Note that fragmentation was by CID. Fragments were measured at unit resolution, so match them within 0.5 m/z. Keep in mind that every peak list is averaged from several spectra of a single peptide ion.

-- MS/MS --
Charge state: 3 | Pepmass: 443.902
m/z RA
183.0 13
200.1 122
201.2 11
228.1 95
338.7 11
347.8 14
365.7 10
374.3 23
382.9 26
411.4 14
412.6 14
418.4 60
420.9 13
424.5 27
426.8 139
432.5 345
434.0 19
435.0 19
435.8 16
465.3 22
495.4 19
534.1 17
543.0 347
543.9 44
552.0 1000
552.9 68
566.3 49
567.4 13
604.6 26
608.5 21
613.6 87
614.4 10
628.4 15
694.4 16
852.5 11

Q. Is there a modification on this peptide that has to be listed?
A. The answer is no.

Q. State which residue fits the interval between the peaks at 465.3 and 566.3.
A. Gap: 101.0 | Match: threonine (T) | Residue mass: 101.0

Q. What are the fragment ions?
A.
465.3 y4
566.3 y5 +T
426.8 y8++ +SAQ
552.0 y10++ +IH
608.5 y11++ +I
228.1 b2 +NI
382.9 b7++
543.0 y10-H2O++
200.1 a2
567.4 y5 iso1

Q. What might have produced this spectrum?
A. NIIHSAQTGNFK
Assignment confidence: very high
Not ruled out: none in contention

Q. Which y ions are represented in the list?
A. y4, y5, y8, y10 and y11.

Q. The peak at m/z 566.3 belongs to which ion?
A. The ion y5 accounts for m/z 566.3: the last 5 residues (TGNFK), charge 1+.